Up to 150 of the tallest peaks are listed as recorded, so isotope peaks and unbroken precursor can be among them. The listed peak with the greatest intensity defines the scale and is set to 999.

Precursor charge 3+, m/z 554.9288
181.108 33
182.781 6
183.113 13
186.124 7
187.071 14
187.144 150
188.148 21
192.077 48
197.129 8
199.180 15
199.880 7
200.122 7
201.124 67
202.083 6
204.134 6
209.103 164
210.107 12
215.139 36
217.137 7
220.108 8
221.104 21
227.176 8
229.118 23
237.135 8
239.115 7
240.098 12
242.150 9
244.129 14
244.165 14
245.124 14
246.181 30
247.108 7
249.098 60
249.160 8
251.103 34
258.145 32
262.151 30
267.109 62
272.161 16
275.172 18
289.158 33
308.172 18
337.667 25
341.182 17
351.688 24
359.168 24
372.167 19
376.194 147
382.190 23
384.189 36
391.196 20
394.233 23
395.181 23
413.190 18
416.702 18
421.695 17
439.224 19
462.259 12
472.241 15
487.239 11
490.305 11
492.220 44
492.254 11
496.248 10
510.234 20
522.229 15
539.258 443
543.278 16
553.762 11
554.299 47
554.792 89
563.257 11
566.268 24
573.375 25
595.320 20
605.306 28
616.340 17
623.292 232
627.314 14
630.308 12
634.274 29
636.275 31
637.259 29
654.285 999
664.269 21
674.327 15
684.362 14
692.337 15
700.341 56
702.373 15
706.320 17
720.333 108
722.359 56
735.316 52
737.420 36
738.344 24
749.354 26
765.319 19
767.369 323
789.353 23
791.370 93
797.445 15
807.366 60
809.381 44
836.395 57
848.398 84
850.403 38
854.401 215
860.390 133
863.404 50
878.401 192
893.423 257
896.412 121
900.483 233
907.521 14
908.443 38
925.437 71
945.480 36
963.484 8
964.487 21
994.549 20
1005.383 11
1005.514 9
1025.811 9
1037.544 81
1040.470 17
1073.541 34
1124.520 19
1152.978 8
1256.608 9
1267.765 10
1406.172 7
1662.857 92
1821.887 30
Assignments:
262.15	y2 +SR
376.19	y3 +N
539.26	y4 +Y
654.29	y5 +D
767.37	y6 +L
384.19	y6++
854.40	y7 +S
925.44	y8 +A
1040.47	y9 +D
267.11	b2 +EH
510.23	b4 +KD
738.34	b6 +ID
809.38	b7 +A
896.41	b8 +S
1124.52	b10 +LD
245.12	y2-NH3
359.17	y3-NH3
522.23	y4-NH3
636.28	y5-H2O
637.26	y5-NH3
749.35	y6-H2O
836.40	y7-H2O
249.10	b2-H2O
492.22	b4-H2O
247.11	b4-NH3++
605.31	b5-H2O
720.33	b6-H2O
791.37	b7-H2O
878.40	b8-H2O
496.25	b9-H2O++
239.12	a2
183.11	int. SL-H2O
187.07	int. DA
201.12	int. SL
202.08	int. NS
229.12	int. DI
244.13	int. KD
272.16	int. ASL
472.24	int. KDID
Possible identities:
- EHKDIDASLDYNSR (confidence 0.99)
Chemical formula: C69H107N21O27 | Calculated monoisotopic mass: 1661.7645 Da | Error: +0.0 ppm | Protein: 60S ribosomal export protein NMD3 (NMD3, P38861) | Residues: 420-433 | Species: Saccharomyces cerevisiae | Order taken from the database: E1-H2, K3-D4, S13-R14

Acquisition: Organism(s): Saccharomyces cerevisiae. Sample details: material: affinity pull-down eluate. enzyme=trypsin. What were the spectra measured on? Orbitrap Fusion Lumos. Fragment peaks have been charge-reduced to 1+ wherever their charge could be determined.